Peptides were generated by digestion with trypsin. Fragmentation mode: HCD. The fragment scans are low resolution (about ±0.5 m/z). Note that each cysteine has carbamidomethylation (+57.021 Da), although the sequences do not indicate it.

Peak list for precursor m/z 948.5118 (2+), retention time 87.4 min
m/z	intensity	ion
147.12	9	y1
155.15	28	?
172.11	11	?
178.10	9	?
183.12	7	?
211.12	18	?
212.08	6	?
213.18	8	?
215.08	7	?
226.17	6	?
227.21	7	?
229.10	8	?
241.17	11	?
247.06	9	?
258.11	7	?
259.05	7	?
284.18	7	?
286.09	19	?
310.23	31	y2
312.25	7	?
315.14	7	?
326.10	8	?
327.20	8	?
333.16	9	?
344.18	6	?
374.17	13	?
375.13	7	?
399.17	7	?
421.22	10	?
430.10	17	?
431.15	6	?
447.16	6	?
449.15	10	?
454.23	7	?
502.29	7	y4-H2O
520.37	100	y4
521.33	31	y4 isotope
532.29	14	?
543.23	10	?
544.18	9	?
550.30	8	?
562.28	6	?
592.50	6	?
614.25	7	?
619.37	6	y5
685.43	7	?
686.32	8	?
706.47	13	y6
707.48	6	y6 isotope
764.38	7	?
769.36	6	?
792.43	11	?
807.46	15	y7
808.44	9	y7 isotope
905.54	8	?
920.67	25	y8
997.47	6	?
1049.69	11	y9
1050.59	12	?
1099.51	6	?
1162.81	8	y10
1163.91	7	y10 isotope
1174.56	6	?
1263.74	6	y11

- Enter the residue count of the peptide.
  17 residues.

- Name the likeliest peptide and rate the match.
  - LAPGMYTLEITSVPLYK | confident, 99%

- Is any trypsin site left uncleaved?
  Zero missed sites.

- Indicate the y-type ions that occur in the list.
  y1, y2, y4, y5, y6, y7, y8, y9, y10 and y11.

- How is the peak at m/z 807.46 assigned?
  Ion: y7. m/z: 807.46. Corresponds to the last 7 residues (TSVPLYK), charge 1+.

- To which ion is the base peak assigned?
  The m/z 520.37 peak is y4, meaning the last 4 residues (PLYK), charge 1+.